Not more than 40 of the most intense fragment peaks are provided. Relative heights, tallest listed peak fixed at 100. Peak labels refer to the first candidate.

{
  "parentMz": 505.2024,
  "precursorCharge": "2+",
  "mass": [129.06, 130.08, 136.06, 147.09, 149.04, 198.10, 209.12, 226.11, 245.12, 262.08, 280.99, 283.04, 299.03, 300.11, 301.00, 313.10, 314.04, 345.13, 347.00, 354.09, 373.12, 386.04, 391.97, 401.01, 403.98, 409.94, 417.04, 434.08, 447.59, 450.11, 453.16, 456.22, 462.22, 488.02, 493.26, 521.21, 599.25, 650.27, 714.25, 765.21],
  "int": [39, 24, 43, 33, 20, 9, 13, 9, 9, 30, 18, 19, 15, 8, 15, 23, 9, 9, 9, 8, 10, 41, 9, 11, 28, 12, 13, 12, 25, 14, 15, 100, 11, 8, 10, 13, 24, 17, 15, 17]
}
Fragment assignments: 129.06 [y1-H2O], 147.09 [y1], 198.10 [b2-H3PO4], 245.12 [y2-NH3], 262.08 [y2], 313.10 [b3-H3PO4], 373.12 [y3-H2O], 450.11 [b4-H3PO4], 456.22 [p-H3PO4^2], 462.22 [y4], 521.21 [b5-H3PO4], 599.25 [y5], 650.27 [b6-H3PO4], 714.25 [y6], 765.21 [b7-H3PO4]
Best hit: S(+79.97)KDHAEDK
Confidence in the match: 0.99
Mods: phosphorylation on S1
Precursor mass error: -1.1 ppm
Matched intensity: 47%
Bond coverage: 5 of 7
From protein: Serine/arginine-rich splicing factor 4 (Srsf4, Q8VE97)
Organism: Mus musculus
Measured neutral mass: 1008.390 Da

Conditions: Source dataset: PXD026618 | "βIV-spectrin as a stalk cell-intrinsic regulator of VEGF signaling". Sample: Mus musculus. The sample: material: endothelial cells; extract: phosphopeptide enrichment, TiO2. These spectra were measured on Orbitrap Fusion Lumos. Fragment tolerance: 0.5 m/z.